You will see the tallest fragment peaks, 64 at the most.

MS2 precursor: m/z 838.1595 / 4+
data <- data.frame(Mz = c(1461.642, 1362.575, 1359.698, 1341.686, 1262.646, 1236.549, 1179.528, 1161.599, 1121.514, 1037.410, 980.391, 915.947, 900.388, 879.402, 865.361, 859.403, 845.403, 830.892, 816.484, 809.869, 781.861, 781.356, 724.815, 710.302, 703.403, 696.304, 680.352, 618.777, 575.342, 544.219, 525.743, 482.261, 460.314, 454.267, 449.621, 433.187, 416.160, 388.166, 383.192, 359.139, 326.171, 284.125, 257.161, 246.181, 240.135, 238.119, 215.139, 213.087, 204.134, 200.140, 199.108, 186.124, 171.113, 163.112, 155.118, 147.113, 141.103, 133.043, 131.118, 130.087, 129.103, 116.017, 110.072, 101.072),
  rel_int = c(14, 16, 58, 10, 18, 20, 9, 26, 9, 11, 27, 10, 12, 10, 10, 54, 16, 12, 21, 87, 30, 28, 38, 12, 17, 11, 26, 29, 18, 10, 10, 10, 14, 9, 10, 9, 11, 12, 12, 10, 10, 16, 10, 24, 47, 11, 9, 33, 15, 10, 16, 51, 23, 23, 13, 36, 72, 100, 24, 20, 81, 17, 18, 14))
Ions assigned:
Q immonium: 101.07
H immonium: 110.07
y1-H2O: 129.10
y1-NH3: 130.09
C(cam) immonium: 133.04
y1: 147.11
int(LG): 171.11
b1: 186.12
int(PT): 199.11
int(PD): 213.09
int(TL): 215.14
b2-NH3: 240.14
y2: 246.18
b2: 257.16
int(APD): 284.13
int(PDL): 326.17
int(C[Carbamidomethyl]PT): 359.14
int(PDLG): 383.19
int(C[Carbamidomethyl]PTG): 416.16
y4: 460.31
int(PDLGV): 482.26
b10++: 525.74
int(PTGC[Carbamidomethyl]Q): 544.22
y5: 575.34
b12++: 618.78
y12++: 680.35
y6: 703.40
b14++: 724.82
b15++: 781.36
b15++ isotope: 781.86
b16++: 809.87
y7: 816.48
b17++: 859.40
b18++: 915.95
b11: 1121.51
y10: 1161.60
b12: 1236.55
y11: 1262.65
y12-H2O: 1341.69
y12: 1359.70
Interpretation: [Carbamidomethyl]-KAPDAGGC[Carbamidomethyl]VHADPDLGVLC[Carbamidomethyl]PTGC[Carbamidomethyl]QLQDTLVK
Conf.: favoured
Alternative assignments: K[Carbamidomethyl]APDAGGC[Carbamidomethyl]VHADPDLGVLC[Carbamidomethyl]PTGC[Carbamidomethyl]QLQDTLVK (outside chance)
Positional isomers that this scan does not fully resolve.
Precursor neutral mass: 3348.609 Da

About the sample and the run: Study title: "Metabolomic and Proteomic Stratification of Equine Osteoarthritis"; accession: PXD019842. The sample analysed here came from Equus caballus. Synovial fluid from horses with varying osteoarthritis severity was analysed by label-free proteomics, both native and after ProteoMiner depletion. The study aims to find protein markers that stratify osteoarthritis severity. Recorded for this sample: material: synovial fluid; extract: native (no depletion). Digestion of the proteins employed trypsin. Tandem mass spectra were obtained on Q Exactive.